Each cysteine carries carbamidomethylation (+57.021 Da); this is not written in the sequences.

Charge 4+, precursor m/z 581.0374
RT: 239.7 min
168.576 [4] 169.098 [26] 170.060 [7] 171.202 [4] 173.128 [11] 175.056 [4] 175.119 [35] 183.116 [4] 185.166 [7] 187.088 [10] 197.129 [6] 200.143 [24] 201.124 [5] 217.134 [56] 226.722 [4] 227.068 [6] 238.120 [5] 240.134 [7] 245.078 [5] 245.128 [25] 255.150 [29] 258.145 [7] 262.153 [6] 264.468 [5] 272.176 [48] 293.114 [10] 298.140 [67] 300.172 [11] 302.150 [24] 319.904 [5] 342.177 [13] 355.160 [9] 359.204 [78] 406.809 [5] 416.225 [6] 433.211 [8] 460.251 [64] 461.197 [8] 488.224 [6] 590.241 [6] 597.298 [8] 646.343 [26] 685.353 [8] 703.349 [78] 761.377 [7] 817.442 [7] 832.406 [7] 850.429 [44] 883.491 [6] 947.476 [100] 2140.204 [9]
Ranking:
- WLPAEYEDGLSLPFGWTPSR: 0.99
Chemical formula: C110H153N25O31
Calculated mass: 2320.1164 Da
Mass error: +1.7 ppm
Cleavages seen: 10 of 19
Protein match: Eosinophil peroxidase (EPX, P11678)
Location: 170-189
Organism: Homo sapiens
Identified fragments:
175.12: y1 +R
262.15: y2 +S
359.20: y3 +P
460.25: y4 +T
646.34: y5 +W
703.35: y6 +G
850.43: y7 +F
947.48: y8 +P
300.17: b2 +WL
597.30: b5 +PAE
245.13: y2-NH3
342.18: y3-NH3
685.35: y6-H2O
832.41: y7-H2O
272.18: a2
169.10: int PA
173.13: int LS-CO
201.12: int LS
227.07: int ED-H2O
240.13: int GLS-H2O
245.08: int ED
258.15: int GLS
293.11: int EY
298.14: int PAE
302.15: int PFG

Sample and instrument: Species: Homo sapiens. Recorded for this sample: material: colon mucosa biopsy (sigmoid); clinical group: ulcerative colitis (non-inflamed tissue); method: nanoLC C18, Q Exactive Plus, positive DDA, label-free. Proteins were proteolysed with trypsin. Frag. method: HCD.